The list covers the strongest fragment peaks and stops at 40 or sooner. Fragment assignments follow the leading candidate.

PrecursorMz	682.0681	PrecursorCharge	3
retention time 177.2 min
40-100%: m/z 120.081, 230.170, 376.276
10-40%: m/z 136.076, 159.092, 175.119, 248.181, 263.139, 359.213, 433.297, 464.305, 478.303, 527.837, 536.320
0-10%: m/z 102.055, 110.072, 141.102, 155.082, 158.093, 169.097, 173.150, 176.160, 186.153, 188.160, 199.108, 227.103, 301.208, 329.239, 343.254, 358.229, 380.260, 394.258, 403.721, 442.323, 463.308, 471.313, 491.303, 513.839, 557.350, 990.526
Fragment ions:
- 175.119: y1 +R
- 536.320: y4 +TFL
- 990.526: y8
- 359.213: b1 +[TMT6plex]-E
- 394.258: b3++ +AK[TMT6plex]
- 478.303: b5++ +PA
- 527.837: b6++ +V
- 158.093: y1-NH3
- 102.055: imm E
- 120.081: imm F
- 230.170: tag ion
What it could be: {"[TMT6plex]-EAK[TMT6plex]PAVPELDTFLR": "90%"}
Theoretical neutral mass: 2043.1770 Da; Cleavages seen: 6 of 13; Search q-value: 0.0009; Protein match: EF-hand domain-containing protein (EMIHUDRAFT_455397, R1DHU1); Position in protein: 651-664; Precursor neutral mass: 2043.182 Da

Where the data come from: The sample is from Emiliania huxleyi. The enzyme used for digestion was trypsin. Instrument and fragmentation method: Q Exactive HF, HCD.